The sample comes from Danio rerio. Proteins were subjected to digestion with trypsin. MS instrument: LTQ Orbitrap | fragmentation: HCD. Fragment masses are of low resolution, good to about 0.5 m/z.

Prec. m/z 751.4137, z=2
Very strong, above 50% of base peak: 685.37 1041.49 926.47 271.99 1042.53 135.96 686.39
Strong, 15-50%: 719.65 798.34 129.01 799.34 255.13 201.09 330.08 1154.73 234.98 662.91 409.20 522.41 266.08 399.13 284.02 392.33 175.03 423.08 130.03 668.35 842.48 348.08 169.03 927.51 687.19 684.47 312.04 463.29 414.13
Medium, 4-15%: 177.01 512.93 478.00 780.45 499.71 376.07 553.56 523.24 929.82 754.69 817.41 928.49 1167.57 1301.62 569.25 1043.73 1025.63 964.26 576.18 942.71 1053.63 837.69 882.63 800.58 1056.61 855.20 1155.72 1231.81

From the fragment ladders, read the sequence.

For the precursor at m/z 751.4137 in charge state 2+, the neutral mass is 1500.813 Da.

y ladder, starting at 19.018 for water plus a proton, read from the C-terminus:
y1 175.03: +156.01 = R
y2 271.99: +96.96 = P
y3 409.20: +137.21 = H
y5 685.37: +276.17 = a gap that may be E + F, or E + M(+15.99), or L/I + Y (this step gives no order)
y6 798.34: +112.97 = L/I
y7 926.47: +128.13 = K/Q
y8 1041.49: +115.02 = D
y9 1154.73: +113.24 = L/I
y10 1301.62: +146.89 = a gap consistent with F, or M(+15.99)
Gap from the last y ion to MH+: 200.20 = a gap that may be A + E, or L/I + S, or T + V (this step gives no order)

Start at 1.007 (a proton) and follow the b series from the N-terminus:
b2 201.09: +200.08 = a gap that may be A + E, or L/I + S, or T + V (this step gives no order)
b3 348.08: +146.99 = a gap consistent with F, or M(+15.99)
b5 576.18: +228.10 = a gap that may be D + L/I, or E + V, or M + P, or N + N (this step gives no order)
b7 817.41: +241.23 = a gap that may be K/Q + L/I (this step gives no order)

Combined: <200.08><146.99>LD(K/Q)L<276.17>HPR. These steps give only the mass of each gap. L stands for leucine or isoleucine, which have the same mass.

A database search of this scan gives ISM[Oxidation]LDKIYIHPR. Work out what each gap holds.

200.08: IS, 200.116 by calculation
146.99: M[Oxidation], 147.035 by calculation
276.17: YI, 276.147 by calculation
Calculated mass 1500.812 Da; observed 1500.813 Da.

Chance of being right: 99%
Fragment annotation: 135.96 = imm Y, 175.03 = y1, 201.09 = b2, 255.13 = y2-NH3, 271.99 = y2, 330.08 = b3-H2O, 348.08 = b3, 409.20 = y3, 576.18 = b5, 668.35 = y5-NH3, 685.37 = y5, 686.39 = y5 isotope, 798.34 = y6, 817.41 = b7, 926.47 = y7, 927.51 = y7 isotope, 1041.49 = y8, 1042.53 = y8 isotope, 1154.73 = y9, 1155.72 = y9 isotope, 1301.62 = y10